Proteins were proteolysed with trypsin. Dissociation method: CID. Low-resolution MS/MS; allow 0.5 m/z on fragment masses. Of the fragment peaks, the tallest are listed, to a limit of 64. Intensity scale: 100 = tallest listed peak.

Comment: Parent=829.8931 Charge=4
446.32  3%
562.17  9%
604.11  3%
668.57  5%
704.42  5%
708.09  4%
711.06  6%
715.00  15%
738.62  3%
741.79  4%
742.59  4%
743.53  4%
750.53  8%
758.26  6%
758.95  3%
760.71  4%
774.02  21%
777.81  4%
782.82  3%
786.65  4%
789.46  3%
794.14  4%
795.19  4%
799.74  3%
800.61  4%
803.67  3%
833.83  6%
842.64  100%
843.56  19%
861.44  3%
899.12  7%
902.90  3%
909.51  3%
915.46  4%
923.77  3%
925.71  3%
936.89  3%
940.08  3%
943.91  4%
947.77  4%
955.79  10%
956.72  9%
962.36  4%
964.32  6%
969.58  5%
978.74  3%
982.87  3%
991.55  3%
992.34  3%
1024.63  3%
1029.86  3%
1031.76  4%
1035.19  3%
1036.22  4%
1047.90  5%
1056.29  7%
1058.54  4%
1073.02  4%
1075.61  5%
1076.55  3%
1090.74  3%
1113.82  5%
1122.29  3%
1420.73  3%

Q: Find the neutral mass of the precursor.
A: The expression (m/z − 1.00728) × 4 evaluates to 3315.543 Da.

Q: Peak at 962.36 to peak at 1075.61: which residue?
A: Observed 113.25, residue mass 113.08, matched to leucine or isoleucine (L/I).

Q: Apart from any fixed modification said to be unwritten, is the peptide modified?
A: No, none.

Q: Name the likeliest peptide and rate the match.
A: NVGNNSFNDIMEANLPSPSPKPTPSSDMTVR
Match probability: 0.99
Alternative assignments: none

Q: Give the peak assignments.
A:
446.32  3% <?>
562.17  9% <y16+++>
604.11  3% <?>
668.57  5% <?>
704.42  5% <?>
708.09  4% <?>
711.06  6% <?>
715.00  15% <?>
738.62  3% <?>
741.79  4% <?>
742.59  4% <?>
743.53  4% <?>
750.53  8% <y14++>
758.26  6% <?>
758.95  3% <?>
760.71  4% <?>
774.02  21% <?>
777.81  4% <?>
782.82  3% <?>
786.65  4% <?>
789.46  3% <?>
794.14  4% <y15++>
795.19  4% <?>
799.74  3% <?>
800.61  4% <?>
803.67  3% <?>
833.83  6% <?>
842.64  100% <y16++>
843.56  19% <?>
861.44  3% <?>
899.12  7% <y17++>
902.90  3% <?>
909.51  3% <?>
915.46  4% <?>
923.77  3% <?>
925.71  3% <?>
936.89  3% <?>
940.08  3% <?>
943.91  4% <?>
947.77  4% <?>
955.79  10% <y18++>
956.72  9% <?>
962.36  4% <b9>
964.32  6% <?>
969.58  5% <?>
978.74  3% <?>
982.87  3% <?>
991.55  3% <y19++>
992.34  3% <?>
1024.63  3% <?>
1029.86  3% <?>
1031.76  4% <?>
1035.19  3% <?>
1036.22  4% <?>
1047.90  5% <?>
1056.29  7% <?>
1058.54  4% <?>
1073.02  4% <?>
1075.61  5% <b10>
1076.55  3% <b10 13C>
1090.74  3% <?>
1113.82  5% <?>
1122.29  3% <?>
1420.73  3% <?>

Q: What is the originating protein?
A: Arf-GAP with SH3 domain, ANK repeat and PH domain-containing protein 1 (Asap1, Q9QWY8, Mus musculus), residues 524 to 554; it is shared, with other genes numbering 2.

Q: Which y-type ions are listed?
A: y14, y15, y16, y17, y18 and y19.

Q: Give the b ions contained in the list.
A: b9 and b10.